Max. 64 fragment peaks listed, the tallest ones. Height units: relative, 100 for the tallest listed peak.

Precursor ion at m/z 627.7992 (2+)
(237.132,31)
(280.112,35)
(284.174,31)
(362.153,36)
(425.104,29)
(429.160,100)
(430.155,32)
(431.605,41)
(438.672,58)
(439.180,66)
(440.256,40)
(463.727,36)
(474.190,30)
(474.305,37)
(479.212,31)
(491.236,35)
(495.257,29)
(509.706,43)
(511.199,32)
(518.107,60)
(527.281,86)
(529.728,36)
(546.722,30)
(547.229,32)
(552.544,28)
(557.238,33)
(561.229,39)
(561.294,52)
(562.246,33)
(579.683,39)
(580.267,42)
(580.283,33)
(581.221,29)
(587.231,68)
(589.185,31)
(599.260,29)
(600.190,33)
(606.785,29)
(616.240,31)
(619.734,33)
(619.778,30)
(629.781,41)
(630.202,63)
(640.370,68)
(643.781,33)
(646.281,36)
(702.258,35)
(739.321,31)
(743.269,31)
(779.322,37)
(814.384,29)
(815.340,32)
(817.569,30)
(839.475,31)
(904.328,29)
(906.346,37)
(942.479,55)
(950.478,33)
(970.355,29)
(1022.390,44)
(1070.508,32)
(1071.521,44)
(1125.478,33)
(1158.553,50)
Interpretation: PSEDWISGVHK
Probability correct: 0.60
Assigned peaks: y2 284.17, b4 429.16, y4 440.26, y5 527.28, y6 640.37, b7 815.34, y9 1070.51

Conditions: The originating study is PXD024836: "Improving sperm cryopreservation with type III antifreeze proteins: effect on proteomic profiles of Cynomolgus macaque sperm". Recorded for this sample: organism: Macaca fascicularis; material: sperm. The protein sample was treated with trypsin for digestion. Spectrometer: timsTOF Pro.